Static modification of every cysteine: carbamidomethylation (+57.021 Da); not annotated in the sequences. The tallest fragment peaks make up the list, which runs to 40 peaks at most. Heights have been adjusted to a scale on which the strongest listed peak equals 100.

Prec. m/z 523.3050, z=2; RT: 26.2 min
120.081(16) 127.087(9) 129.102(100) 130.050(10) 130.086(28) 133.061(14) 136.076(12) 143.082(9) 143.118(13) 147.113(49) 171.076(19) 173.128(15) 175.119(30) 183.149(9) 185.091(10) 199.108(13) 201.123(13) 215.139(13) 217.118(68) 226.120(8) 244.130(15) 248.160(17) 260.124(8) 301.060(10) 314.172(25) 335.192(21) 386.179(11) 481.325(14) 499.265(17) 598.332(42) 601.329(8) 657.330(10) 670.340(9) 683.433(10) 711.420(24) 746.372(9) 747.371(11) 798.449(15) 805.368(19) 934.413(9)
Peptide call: RNDLVISTK
Match confidence: 95%
Modified residues: none
Formula: C44H80N14O15
Calculated monoisotopic mass: 1044.5928 Da
Observed mass: 1044.595 Da
Stretches of unproven order: R1-D3
Peak identities:
y1-H2O	129.102
y1-NH3	130.086
y1	147.113
y2	248.160
y3	335.192
b3	386.179
b4	499.265
b5	598.332
b6	711.420
b7	798.449

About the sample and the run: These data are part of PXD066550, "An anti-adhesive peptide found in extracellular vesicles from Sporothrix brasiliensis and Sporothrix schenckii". Source organism: Sporothrix sp. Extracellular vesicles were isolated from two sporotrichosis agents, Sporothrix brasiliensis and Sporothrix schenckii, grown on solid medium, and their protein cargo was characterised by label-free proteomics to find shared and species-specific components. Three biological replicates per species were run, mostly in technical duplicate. Protease for the digest: trypsin. Instrument: Orbitrap Exploris 480; fragmentation: HCD.